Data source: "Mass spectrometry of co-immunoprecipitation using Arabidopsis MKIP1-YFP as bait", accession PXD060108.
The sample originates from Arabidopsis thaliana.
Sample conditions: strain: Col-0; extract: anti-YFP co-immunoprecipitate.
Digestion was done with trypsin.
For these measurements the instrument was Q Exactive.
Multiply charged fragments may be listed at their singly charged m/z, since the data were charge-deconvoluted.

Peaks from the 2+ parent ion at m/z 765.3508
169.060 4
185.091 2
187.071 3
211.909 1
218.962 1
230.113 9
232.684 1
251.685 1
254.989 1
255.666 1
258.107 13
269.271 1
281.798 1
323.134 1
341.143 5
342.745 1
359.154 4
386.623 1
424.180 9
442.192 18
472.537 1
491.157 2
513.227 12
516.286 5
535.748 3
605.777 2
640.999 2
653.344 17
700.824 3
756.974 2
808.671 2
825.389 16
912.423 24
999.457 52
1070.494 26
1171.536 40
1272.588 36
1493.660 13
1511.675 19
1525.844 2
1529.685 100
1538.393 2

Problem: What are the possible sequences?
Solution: (ac)-SGATTASSGDHNNLR
ID confidence: 0.99

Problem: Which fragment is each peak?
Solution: 1529.685 precursor | 999.457 y9 | 1171.536 y11 | 1272.588 y12 | 1070.494 y10 | 912.423 y8 | 442.192 b5-H2O | 653.344 y5 | 825.389 y7 | 258.107 b3 | 513.227 b6-H2O | 230.113 a3 | 516.286 y4 | 341.143 b4-H2O | 169.060 b2-H2O | 359.154 b4 | 535.748 y10++ | 700.824 y14++ | 187.071 b2